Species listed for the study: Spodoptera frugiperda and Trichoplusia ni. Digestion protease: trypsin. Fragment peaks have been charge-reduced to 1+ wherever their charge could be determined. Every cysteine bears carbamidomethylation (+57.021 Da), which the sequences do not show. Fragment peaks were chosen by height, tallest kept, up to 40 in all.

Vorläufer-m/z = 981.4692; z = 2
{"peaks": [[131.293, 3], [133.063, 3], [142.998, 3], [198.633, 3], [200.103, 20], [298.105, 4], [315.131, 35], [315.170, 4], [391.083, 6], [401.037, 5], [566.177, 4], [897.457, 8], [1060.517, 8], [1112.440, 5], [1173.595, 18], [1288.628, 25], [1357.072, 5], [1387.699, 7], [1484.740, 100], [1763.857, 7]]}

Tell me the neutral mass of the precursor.
1960.924 Da, calculated as (m/z − 1.00728) × 2.

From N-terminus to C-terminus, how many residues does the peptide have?
Peptide length = 16 residues.

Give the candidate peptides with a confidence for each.
AQDYPVDLYYLMDLSR (prob. 99%)

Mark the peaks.
ion	m/z
b2	200.103
b3-NH3	298.105
b3	315.131
y7	897.457
y8	1060.517
y9	1173.595
y10	1288.628
y11	1387.699
y12	1484.740

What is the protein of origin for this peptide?
Integrin beta (SFRICE_000565, A0A2H1WGL4, Spodoptera frugiperda), residues 170 to 185; it is shared, with other genes numbering 2.

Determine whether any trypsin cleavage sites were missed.
No site was missed.